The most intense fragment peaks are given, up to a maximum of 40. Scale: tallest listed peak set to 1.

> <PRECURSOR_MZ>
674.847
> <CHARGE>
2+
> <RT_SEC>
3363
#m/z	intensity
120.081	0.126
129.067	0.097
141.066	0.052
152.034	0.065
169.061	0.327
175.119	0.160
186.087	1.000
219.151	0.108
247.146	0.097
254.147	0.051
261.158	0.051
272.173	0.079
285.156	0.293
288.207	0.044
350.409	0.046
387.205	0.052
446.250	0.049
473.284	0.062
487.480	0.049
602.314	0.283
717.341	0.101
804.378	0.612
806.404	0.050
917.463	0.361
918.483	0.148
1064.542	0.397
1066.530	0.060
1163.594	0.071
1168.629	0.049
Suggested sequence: GQVFLSDEQVAR
P(correct): 99%
Alternative assignments: none
Modified residues: none
Formula: C58H93N17O20
Calculated mass: 1347.6783 Da
Bonds covered: 8 of 11
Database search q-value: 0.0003
Observed mass: 1347.679 Da
Peak annotations:
ion	m/z
imm(F)	120.08
b(2)-NH3+	169.06
y(1)+	175.12
b(2)+	186.09
int(FL)	261.16
b(3)+	285.16
y(4)+	473.28
y(5)+	602.31
y(6)+	717.34
y(7)+	804.38
y(8)+	917.46
y(9)+	1064.54
y(10)+	1163.59

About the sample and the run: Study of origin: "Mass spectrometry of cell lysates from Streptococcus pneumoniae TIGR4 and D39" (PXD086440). Organisms in this study: Streptococcus pneumoniae TIGR4 and Streptococcus pneumoniae D39. Sample conditions: strain: D39; genotype: wild type; material: cell lysate; extract: size-exclusion fractions 4-5, >10 kDa, SDS-PAGE band. Protease used: trypsin. MS/MS on Q Exactive HF, fragmentation by HCD.